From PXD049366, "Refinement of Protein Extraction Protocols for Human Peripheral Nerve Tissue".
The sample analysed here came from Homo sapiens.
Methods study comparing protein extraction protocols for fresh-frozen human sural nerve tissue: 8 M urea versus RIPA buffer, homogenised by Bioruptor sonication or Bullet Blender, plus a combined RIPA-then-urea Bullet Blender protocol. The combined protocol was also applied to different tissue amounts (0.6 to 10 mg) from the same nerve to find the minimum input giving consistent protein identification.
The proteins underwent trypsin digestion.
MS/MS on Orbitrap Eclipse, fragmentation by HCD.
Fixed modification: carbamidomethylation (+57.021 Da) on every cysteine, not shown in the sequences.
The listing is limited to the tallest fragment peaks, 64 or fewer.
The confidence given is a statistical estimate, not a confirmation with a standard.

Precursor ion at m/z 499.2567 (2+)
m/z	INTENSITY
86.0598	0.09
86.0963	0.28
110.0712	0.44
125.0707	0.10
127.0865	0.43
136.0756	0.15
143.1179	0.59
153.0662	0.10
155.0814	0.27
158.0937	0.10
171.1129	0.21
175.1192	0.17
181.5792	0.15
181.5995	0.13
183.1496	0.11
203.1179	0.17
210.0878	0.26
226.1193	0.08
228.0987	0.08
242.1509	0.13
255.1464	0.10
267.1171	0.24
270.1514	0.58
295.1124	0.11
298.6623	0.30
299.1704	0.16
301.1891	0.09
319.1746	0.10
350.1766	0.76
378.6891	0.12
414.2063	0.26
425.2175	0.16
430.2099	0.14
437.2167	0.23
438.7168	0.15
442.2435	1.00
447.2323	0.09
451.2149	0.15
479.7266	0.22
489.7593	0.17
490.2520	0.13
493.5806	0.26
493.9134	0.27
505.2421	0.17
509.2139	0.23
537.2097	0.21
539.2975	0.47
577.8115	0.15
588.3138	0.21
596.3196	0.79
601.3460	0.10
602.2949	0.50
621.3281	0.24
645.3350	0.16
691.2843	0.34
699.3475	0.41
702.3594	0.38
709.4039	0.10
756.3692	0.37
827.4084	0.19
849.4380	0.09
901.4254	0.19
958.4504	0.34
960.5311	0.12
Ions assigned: 175.1192 is y1 +R; 319.1746 is y3 +SG; 505.2421 is y5 +GE; 602.2949 is y6 +P; 699.3475 is y7 +P; 350.1766 is y7++; 756.3692 is y8 +G; 378.6891 is y8++; 827.4084 is y9 +A; 414.2063 is y9++; 171.1129 is b2 +GL; 242.1509 is b3 +A; 299.1704 is b4 +G; 158.0937 is y1-NH3; 430.2099 is y4-H2O; 143.1179 is a2; 490.2520 is parent-H2O++; 226.1193 is internal AGP; 86.0963 is imm L/I
Likeliest peptide: GLAGPPGESGR
Confidence: near certain, 99%
Other candidates: none close
Share of listed intensity explained: 31% | Cleavages seen: 7 of 10 | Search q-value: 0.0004 | Specificity: one end was not made by the enzyme